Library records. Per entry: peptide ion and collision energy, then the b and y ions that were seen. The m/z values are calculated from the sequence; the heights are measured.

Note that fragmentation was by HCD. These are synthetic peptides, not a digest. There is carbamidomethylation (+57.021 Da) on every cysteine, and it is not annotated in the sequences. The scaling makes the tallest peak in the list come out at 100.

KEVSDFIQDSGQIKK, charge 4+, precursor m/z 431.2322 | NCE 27
'147.1128' '54' <y1>
'258.1448' '2' <b2>
'275.2078' '15' <y2>
'287.1896' '3' <y5^2+>
'301.8347' '4' <y8^3+>
'330.7056' '22' <y6^2+>
'339.5294' '8' <y9^3+>
'357.2133' '5' <b3>
'388.2191' '30' <y7^2+>
'388.2918' '9' <y3>
'388.5522' '3' <y10^3+>
'444.2453' '59' <b4>
'452.2484' '65' <y8^2+>
'508.7904' '25' <y9^2+>
'559.2722' '54' <b5>
'573.3719' '10' <y5>
'582.3246' '7' <y10^2+>
'660.4039' '14' <y6>
'706.3406' '100' <b6>
'775.4308' '16' <y7>
'819.4247' '6' <b7>
'903.4894' '5' <y8>

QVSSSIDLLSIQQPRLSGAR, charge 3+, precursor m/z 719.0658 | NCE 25
'175.1190' '3' <y1>
'228.1343' '15' <b2>
'315.1663' '4' <b3>
'378.7274' '2' <y7^2+>
'442.7567' '5' <y8^2+>
'489.2303' '1' <b5>
'506.7859' '4' <y9^2+>
'563.3280' '9' <y10^2+>
'606.8440' '36' <y11^2+>
'663.3860' '29' <y12^2+>
'719.9281' '25' <y13^2+>
'777.4415' '66' <y14^2+>
'833.9836' '24' <y15^2+>
'877.4996' '25' <y16^2+>
'921.0156' '21' <y17^2+>
'955.5208' '2' <b18^2+>
'964.5316' '100' <y18^2+>
'1014.0659' '7' <y19^2+>

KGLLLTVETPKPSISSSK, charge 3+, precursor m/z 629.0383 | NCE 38
'147.1128' '25' <y1>
'186.1237' '10' <b2>
'234.1448' '24' <y2>
'299.2078' '16' <b3>
'321.1768' '13' <y3>
'353.1925' '8' <y7^2+>
'408.2089' '27' <y4>
'412.2918' '19' <b4>
'465.7664' '7' <y9^2+>
'516.2902' '7' <y10^2+>
'521.2930' '6' <y5>
'525.3759' '17' <b5>
'608.3250' '8' <y6>
'626.4236' '12' <b6>
'630.3457' '9' <y12^2+>
'680.8696' '7' <y13^2+>
'705.3777' '100' <y7>
'725.4920' '11' <b7>
'737.4116' '4' <y14^2+>
'833.4727' '8' <y8>
'854.5346' '9' <b8>
'930.5255' '29' <y9>
'955.5823' '8' <b9>
'1031.5731' '11' <y10>
'1160.6157' '9' <y11>

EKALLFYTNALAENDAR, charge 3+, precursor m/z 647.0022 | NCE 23
'175.1190' '1' <y1>
'246.1561' '8' <y2>
'258.1448' '1' <b2>
'302.6379' '1' <y5^2+>
'338.1565' '9' <y6^2+>
'361.1830' '2' <y3>
'394.6985' '11' <y7^2+>
'430.2170' '2' <y8^2+>
'433.2445' '1' <b7^2+>
'442.2660' '3' <b4>
'475.2259' '14' <y4>
'483.7684' '1' <b8^2+>
'487.2385' '3' <y9^2+>
'537.7623' '4' <y10^2+>
'540.7899' '5' <b9^2+>
'555.3501' '5' <b5>
'576.3084' '25' <b10^2+>
'604.2686' '40' <y5>
'632.8505' '6' <b11^2+>
'668.3690' '2' <b12^2+>
'675.3057' '100' <y6>
'692.8282' '4' <y12^2+>
'702.4185' '5' <b6>
'749.3702' '2' <y13^2+>
'788.3897' '38' <y7>
'841.4308' '1' <y15^2+>
'859.4268' '10' <y8>
'865.4818' '6' <b7>
'966.5295' '3' <b8>
'973.4697' '8' <y9>
'1074.5175' '3' <y10>
'1080.5724' '3' <b9>
'1151.6095' '16' <b10>
'1264.6936' '2' <b11>
'1335.7307' '1' <b12>

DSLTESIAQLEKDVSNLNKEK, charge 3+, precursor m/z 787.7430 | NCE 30
'147.1128' '1' <y1>
'203.0663' '13' <b2>
'276.1554' '2' <y2>
'316.1503' '9' <b3>
'404.2504' '2' <y3>
'416.7298' '2' <y7^2+>
'417.1980' '11' <b4>
'466.2640' '2' <y8^2+>
'518.2933' '3' <y4>
'546.2406' '2' <b5>
'587.8250' '2' <y10^2+>
'631.3774' '1' <y5>
'633.2726' '2' <b6>
'652.3463' '2' <y11^2+>
'708.8883' '5' <y12^2+>
'715.8541' '1' <b13^2+>
'745.4203' '3' <y6>
'772.9175' '6' <y13^2+>
'808.4361' '29' <y14^2+>
'817.3938' '1' <b8>
'832.4523' '10' <y7>
'864.9781' '17' <y15^2+>
'908.4942' '54' <y16^2+>
'931.5208' '3' <y8>
'973.0154' '65' <y17^2+>
'1023.5393' '100' <y18^2+>
'1046.5476' '4' <y9>
'1080.0813' '16' <y19^2+>
'1108.0581' '1' <b20^2+>
'1123.5974' '1' <y20^2+>
'1174.6426' '3' <y10>
'1303.6852' '2' <y11>
'1416.7693' '2' <y12>
'1430.7009' '2' <b13>

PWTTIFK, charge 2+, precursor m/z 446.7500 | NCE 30
'147.1128' '88' <y1>
'284.1393' '47' <b2>
'294.1812' '47' <y2>
'407.2653' '9' <y3>
'486.2347' '13' <b4>
'508.3130' '13' <y4>
'609.3607' '100' <y5>
'795.4399' '97' <y6>

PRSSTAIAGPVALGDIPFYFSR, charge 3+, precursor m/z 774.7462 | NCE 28
'175.1190' '1' <y1>
'262.1510' '4' <y2>
'392.7192' '3' <b8^2+>
'408.7056' '16' <y6^2+>
'421.2299' '7' <b9^2+>
'465.2476' '3' <y7^2+>
'469.7563' '13' <b10^2+>
'519.2905' '41' <b11^2+>
'554.8091' '47' <b12^2+>
'572.2827' '5' <y4>
'600.3100' '7' <b6>
'607.8138' '1' <y10^2+>
'611.3511' '10' <b13^2+>
'639.8619' '2' <b14^2+>
'697.3754' '46' <b15^2+>
'713.3940' '17' <b7>
'719.3511' '4' <y5>
'741.3930' '6' <y13^2+>
'753.9174' '6' <b16^2+>
'769.9037' '2' <y14^2+>
'784.4312' '23' <b8>
'816.4039' '100' <y6>
'841.4526' '36' <b9>
'929.4880' '18' <y7>
'1037.5739' '11' <b11>
'1044.5149' '16' <y8>
'1101.5364' '71' <y9>
'1108.6110' '19' <b12>
'1214.6205' '24' <y10>
'1285.6576' '15' <y11>
'1384.7260' '1' <y12>
'1393.7434' '7' <b15>
'1481.7787' '1' <y13>
'1506.8275' '4' <b16>

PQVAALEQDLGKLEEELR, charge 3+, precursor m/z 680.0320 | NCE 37
'175.1190' '14' <y1>
'226.1186' '100' <b2>
'288.2030' '31' <y2>
'325.1870' '26' <b3>
'396.2242' '13' <b4>
'417.2456' '8' <y3>
'458.7585' '6' <y7^2+>
'467.2613' '10' <b5>
'487.2693' '5' <y8^2+>
'543.8113' '9' <y9^2+>
'546.2882' '19' <y4>
'580.3453' '5' <b6>
'665.3541' '6' <y11^2+>
'675.3308' '23' <y5>
'729.8754' '9' <y12^2+>
'786.4174' '10' <y13^2+>
'788.4149' '41' <y6>
'821.9360' '13' <y14^2+>
'857.4545' '18' <y15^2+>
'906.9887' '8' <y16^2+>
'916.5098' '10' <y7>
'952.4734' '7' <b9>
'973.5313' '53' <y8>
'1086.6154' '23' <y9>
'1201.6423' '21' <y10>
'1329.7009' '16' <y11>
'1458.7434' '20' <y12>

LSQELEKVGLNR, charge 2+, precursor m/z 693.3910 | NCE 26
'175.1190' '12' <y1>
'201.1234' '6' <b2>
'289.1619' '11' <y2>
'329.1819' '9' <b3>
'402.2459' '5' <y3>
'458.2245' '37' <b4>
'459.2674' '72' <y4>
'464.7823' '5' <y8^2+>
'529.3036' '13' <y9^2+>
'558.3358' '57' <y5>
'571.3086' '13' <b5>
'593.3329' '53' <y10^2+>
'606.3351' '7' <b11^2+>
'636.8489' '100' <y11^2+>
'686.4308' '63' <y6>
'700.3512' '16' <b6>
'815.4734' '64' <y7>
'828.4462' '8' <b7>
'927.5146' '27' <b8>
'928.5574' '52' <y8>
'984.5360' '4' <b9>
'1057.6000' '31' <y9>
'1097.6201' '4' <b10>
'1185.6586' '7' <y10>
'1211.6631' '4' <b11>
'1272.6907' '2' <y11>

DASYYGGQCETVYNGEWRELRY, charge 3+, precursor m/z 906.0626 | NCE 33
'182.0812' '11' <y1>
'187.0713' '46' <b2>
'274.1034' '63' <b3>
'338.1823' '10' <y2>
'451.2664' '29' <y3>
'461.7483' '11' <y6^2+>
'554.7803' '60' <y8^2+>
'693.3335' '14' <y10^2+>
'742.8677' '9' <y11^2+>
'793.3915' '18' <y12^2+>
'857.9128' '8' <y13^2+>
'922.4894' '13' <y6>
'937.9282' '13' <y14^2+>
'1001.9575' '7' <y15^2+>
'1030.4681' '19' <y16^2+>
'1058.9789' '100' <y17^2+>
'1108.5535' '31' <y8>
'1140.5106' '58' <y18^2+>
'1222.0422' '8' <y19^2+>